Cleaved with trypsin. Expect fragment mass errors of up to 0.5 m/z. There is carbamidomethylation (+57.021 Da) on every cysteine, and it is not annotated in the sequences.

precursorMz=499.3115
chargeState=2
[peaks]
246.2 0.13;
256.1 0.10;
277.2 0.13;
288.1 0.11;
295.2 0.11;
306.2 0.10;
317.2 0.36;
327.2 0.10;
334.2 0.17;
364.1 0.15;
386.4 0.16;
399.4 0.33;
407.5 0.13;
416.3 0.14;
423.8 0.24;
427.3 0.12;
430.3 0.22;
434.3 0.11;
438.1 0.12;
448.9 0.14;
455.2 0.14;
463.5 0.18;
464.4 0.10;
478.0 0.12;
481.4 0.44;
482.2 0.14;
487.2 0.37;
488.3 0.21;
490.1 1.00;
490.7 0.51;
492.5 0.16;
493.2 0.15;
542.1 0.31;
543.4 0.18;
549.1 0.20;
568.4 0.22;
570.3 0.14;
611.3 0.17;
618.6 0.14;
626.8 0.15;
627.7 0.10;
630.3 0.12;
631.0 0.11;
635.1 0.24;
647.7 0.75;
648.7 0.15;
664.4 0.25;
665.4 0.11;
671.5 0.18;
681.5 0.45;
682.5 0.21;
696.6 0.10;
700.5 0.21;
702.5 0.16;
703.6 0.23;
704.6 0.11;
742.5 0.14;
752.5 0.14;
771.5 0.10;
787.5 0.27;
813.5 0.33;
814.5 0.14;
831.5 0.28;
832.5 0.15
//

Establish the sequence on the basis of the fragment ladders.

Precursor m/z 499.3115 at 2+ works out to 996.608 Da neutral mass.

For the y series, read from the C-terminus and start from water plus a proton (19.018):
y2 246.2: +227.2 = maybe A + R, or K/Q + V, or L/I + N; order not shown
y3 317.2: +71.0 = A
y4 430.3: +113.1 = L/I
y5 543.4: +113.1 = L/I
y6 671.5: +128.1 = K/Q
y7 742.5: +71.0 = A
y8 813.5: +71.0 = A
From the last y ion to the whole peptide (MH+): 184.1 = maybe A + L/I, or P + S; order not shown

Reading the b ions from the N-terminus, with a proton (1.007) as the start:
b(n) 256.1: +255.1 = maybe R + V; order not shown
b(n) 327.2: +71.1 = A
b(n) 455.2: +128.0 = K/Q
b(n) 568.4: +113.2 = L/I
b(n) 681.5: +113.1 = L/I
b(n) 752.5: +71.0 = A
Between the last b ion and the whole peptide (MH+ - H2O): 227.1 = maybe A + R, or K/Q + V, or L/I + N; order not shown

Putting the steps together: <gap 184.1>AA(K/Q)LLA<gap 227.2>. This is not a full sequence. L = Leu or Ile.

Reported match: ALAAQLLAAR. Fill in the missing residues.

AL accounts for the 184.1 gap (calc. 184.121).
AR accounts for the 227.2 gap (calc. 227.138).
The whole peptide comes to 996.608 Da, against 996.608 measured.

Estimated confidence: very strong, 99%
Explained peaks:
- 490.1: prec-H2O²⁺
- 681.5: b7
- 317.2: y3
- 813.5: y8
- 664.4: b7-NH3
- 568.4: b6
- 430.3: y4
- 682.5: b7 M+1
- 671.5: y6
- 543.4: y5
- 742.5: y7
- 814.5: y8 M+1
- 455.2: b5
- 752.5: b8
- 246.2: y2
- 407.5: y8²⁺
- 665.4: b7-NH3 M+1
- 256.1: b3
- 327.2: b4